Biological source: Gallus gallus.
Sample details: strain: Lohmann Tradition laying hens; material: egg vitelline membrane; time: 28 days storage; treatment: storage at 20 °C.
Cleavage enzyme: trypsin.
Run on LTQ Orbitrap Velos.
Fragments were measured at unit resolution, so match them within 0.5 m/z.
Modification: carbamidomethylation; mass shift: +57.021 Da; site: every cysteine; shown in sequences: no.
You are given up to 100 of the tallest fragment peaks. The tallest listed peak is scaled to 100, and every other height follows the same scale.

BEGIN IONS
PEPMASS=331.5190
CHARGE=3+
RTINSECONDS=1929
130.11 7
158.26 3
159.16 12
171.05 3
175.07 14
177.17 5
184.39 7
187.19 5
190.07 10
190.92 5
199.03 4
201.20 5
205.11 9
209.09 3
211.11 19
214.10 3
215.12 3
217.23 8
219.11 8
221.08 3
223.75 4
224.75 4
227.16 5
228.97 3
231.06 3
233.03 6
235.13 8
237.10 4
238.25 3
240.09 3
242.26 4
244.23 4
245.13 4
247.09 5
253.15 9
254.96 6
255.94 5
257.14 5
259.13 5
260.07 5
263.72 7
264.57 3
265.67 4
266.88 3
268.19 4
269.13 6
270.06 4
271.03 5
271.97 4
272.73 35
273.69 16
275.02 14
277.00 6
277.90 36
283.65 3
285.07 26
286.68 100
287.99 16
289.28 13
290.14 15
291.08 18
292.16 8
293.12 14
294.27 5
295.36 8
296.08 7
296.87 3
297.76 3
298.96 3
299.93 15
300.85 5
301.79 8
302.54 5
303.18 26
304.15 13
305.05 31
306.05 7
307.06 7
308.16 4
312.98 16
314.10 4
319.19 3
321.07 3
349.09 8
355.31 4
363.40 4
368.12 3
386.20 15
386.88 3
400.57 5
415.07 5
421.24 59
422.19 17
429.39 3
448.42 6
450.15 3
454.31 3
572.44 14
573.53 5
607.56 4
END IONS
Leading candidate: RQTWVFR 75%
Annotation: W immonium = 159.16 | y1 = 175.07 | y3++ = 211.11 | b4-H2O++ = 277.90 | b2 = 285.07 | b4++ = 286.68 | b3 = 386.20 | y3 = 421.24 | y3 isotope = 422.19